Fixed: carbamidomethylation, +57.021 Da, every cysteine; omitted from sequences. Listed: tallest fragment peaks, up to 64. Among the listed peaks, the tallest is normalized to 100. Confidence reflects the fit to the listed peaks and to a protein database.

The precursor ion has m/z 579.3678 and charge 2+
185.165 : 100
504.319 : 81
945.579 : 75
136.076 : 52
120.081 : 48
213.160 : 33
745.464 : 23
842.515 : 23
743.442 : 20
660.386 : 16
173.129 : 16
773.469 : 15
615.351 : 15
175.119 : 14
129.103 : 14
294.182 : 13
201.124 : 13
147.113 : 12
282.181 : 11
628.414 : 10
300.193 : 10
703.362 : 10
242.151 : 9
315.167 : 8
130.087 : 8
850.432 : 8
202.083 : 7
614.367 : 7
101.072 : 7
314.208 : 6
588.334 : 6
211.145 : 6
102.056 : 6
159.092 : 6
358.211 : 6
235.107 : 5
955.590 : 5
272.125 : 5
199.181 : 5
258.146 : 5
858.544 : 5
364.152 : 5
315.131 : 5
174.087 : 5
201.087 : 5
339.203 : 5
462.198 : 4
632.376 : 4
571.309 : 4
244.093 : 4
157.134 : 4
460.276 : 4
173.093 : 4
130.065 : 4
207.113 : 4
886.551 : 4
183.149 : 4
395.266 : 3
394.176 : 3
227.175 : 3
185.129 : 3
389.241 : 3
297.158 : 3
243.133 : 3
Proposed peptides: {"LVSLLQPLFK": "high, 99%"}
Modified residues: none | Molecular formula: C57H96N12O13 | Monoisotopic mass: 1156.7220 Da | Precursor error: -0.8 ppm | Share of listed intensity explained: 64% | Protein match: arginine--tRNA ligase (Tb11.46.0008, Q386W0) | Position in protein: 376-385 | Organism: Trypanosoma brucei | Precursor neutral mass: 1156.721 Da | Residues the ladder does not order: L1-V2, P7-L8
Annotated peaks:
101.072 → imm(Q)
120.081 → imm(F)
129.103 → y1-H2O
130.087 → y1-NH3
147.113 → y1
173.129 → internal-SL-CO
183.149 → internal-PL-CO
185.165 → a2
199.181 → internal-LL-CO
201.124 → internal-SL
211.145 → internal-PL
213.160 → b2
227.175 → internal-LL
242.151 → internal-LQ
282.181 → b3-H2O
294.182 → y2
300.193 → b3
314.208 → internal-SLL
339.203 → internal-LQP
358.211 → internal-PLF
395.266 → b4-H2O
504.319 → y4
615.351 → y5-NH3
632.376 → y5
745.464 → y6
858.544 → y7
945.579 → y8

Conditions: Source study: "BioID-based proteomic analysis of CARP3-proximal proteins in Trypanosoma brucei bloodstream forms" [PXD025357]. Sampled organism(s): Trypanosoma brucei. Conditions of this sample: material: cells; time: bloodstream form. Proteins were cut into peptides with trypsin. MS/MS acquired on Q Exactive. Fragment peaks have been charge-reduced to 1+ wherever their charge could be determined.